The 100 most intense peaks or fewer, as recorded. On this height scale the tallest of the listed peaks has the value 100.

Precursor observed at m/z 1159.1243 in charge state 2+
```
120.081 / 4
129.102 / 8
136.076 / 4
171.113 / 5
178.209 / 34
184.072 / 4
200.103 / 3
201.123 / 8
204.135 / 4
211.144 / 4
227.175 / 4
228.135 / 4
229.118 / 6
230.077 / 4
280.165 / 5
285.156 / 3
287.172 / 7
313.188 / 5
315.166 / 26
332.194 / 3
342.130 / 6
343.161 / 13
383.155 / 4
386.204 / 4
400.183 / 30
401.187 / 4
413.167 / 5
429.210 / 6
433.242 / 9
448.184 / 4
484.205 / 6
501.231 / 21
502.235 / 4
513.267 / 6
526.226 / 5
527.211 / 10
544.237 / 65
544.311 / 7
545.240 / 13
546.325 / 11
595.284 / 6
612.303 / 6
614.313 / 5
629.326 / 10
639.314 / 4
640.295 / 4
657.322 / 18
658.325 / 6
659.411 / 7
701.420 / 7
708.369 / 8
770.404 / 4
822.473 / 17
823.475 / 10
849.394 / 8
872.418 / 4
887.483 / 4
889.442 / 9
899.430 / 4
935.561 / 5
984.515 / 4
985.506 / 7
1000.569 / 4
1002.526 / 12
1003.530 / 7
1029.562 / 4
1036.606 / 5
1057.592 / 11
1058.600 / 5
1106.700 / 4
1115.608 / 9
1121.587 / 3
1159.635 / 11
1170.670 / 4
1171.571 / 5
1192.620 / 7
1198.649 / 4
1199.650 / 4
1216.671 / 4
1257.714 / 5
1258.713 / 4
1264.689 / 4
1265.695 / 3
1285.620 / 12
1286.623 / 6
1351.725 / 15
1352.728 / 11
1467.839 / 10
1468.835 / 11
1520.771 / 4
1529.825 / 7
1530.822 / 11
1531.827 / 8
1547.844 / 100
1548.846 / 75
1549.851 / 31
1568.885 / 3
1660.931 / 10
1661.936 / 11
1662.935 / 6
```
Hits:
1. (ac)-TGLN(deam)DIIPVSNNTIYILTQGK (99%)
Modifications: acetylation on the N-terminus and deamidation on N4 | Elemental formula: C103H169N25O35 | Theoretical neutral mass: 2316.2213 Da | Matched intensity: 44% | Observed mass: 2316.234 Da
Explained peaks: 129.102 y1-H2O, 136.076 Y immonium, 171.113 int GL, 201.123 int LN(deam)-CO, 204.135 y2, 211.144 int IP, 227.175 int II, 229.118 int LN(deam), 315.166 y3-NH3, 332.194 y3, 433.242 y4, 546.325 y5, 659.411 y6, 770.404 b7, 822.473 y7, 823.475 y7+i, 935.561 y8, 1036.606 y9, 1264.689 y11, 1265.695 y11+i, 1351.725 y12, 1352.728 y12+i, 1529.825 y14-H2O, 1530.822 y14-NH3, 1531.827 y14-NH3+i, 1547.844 y14, 1548.846 y14+i, 1549.851 y14+2i, 1660.931 y15, 1661.936 y15+i, 1662.935 y15+2i

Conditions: Organism: Borreliella burgdorferi. Sample details: run type: fraction series; strain: B31-5A4; extract: total proteome, high pH reversed-phase fractionation; fraction: fraction 12.